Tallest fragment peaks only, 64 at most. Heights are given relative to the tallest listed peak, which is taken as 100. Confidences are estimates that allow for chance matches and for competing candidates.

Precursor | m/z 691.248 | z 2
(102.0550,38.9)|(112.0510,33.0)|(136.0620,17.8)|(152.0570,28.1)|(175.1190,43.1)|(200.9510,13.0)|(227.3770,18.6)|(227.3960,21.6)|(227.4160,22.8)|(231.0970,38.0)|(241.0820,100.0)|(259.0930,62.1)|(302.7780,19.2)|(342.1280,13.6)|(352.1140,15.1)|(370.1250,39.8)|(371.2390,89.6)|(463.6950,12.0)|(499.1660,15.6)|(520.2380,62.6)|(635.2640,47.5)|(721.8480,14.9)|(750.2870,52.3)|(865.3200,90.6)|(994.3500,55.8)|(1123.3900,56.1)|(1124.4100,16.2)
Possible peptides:
1. EEEEDDDC[Methylthio]PVR: confident
Molecular formula: C52H80N14O26S2
Calculated mass: 1380.4810 Da
Bond coverage: 8 of 10
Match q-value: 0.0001
Species: Homo sapiens
Neutral mass: 1380.481 Da
Order taken from the database: P9-V10
Identified fragments: 102.0550: a1; 175.1190: y1; 231.0970: a2; 241.0820: b2-H2O; 259.0930: b2; 370.1250: b3-H2O; 371.2390: y3; 499.1660: b4-H2O; 520.2380: y4; 635.2640: y5; 750.2870: y6; 865.3200: y7; 994.3500: y8; 1123.3900: y9

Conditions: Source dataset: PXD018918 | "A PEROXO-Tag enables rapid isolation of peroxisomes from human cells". Organism of origin: Homo sapiens. Sample conditions: strain: HEK293T; material: whole-cell lysate; extract: none (whole-cell digest); pool: Control-PEROXO and HA-PEROXO cells combined, high pH fractionated. Proteins were digested with trypsin. Source instrument: Q Exactive HF-X.